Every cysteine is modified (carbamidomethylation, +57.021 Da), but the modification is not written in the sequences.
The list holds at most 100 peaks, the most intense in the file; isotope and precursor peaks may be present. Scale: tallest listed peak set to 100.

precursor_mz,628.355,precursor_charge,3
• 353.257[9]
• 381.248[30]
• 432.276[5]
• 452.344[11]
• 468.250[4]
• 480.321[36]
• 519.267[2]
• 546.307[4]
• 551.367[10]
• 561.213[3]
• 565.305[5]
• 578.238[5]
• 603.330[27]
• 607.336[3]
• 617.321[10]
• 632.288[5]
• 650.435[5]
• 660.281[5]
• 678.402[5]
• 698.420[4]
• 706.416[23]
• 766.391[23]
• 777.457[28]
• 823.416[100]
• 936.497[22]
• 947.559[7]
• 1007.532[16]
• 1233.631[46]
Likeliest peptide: AVPGILVPEALGYGNWVK
Confidence in the match: 90%
Molecular formula: C90H139N21O23
Calculated monoisotopic mass: 1882.0353 Da
Intensity explained: 73%
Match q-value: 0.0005
Protein: Chlorophyll a-b binding protein 6, chloroplastic (LHCA1, Q01667)
Observed mass: 1882.043 Da
Stretches of unproven order: A1-V7, P8-E9, N15-K18
Identified fragments:
internal PGIL: 381.25
internal PEALG: 468.25
internal PGILV: 480.32
y4: 546.31
y5: 603.33
y11 2+: 617.32
b7: 650.44
y6: 766.39
y7: 823.42
y8: 936.50
b10: 947.56
y9: 1007.53
y11: 1233.63

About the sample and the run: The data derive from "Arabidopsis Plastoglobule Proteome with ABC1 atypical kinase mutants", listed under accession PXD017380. The sample is from Arabidopsis thaliana. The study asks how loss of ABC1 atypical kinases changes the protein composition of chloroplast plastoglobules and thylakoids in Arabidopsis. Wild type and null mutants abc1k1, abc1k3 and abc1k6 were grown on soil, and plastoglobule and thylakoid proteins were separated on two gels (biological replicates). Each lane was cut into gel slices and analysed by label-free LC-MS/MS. Proteins were digested with trypsin. Measurements were performed with Q Exactive as the instrument.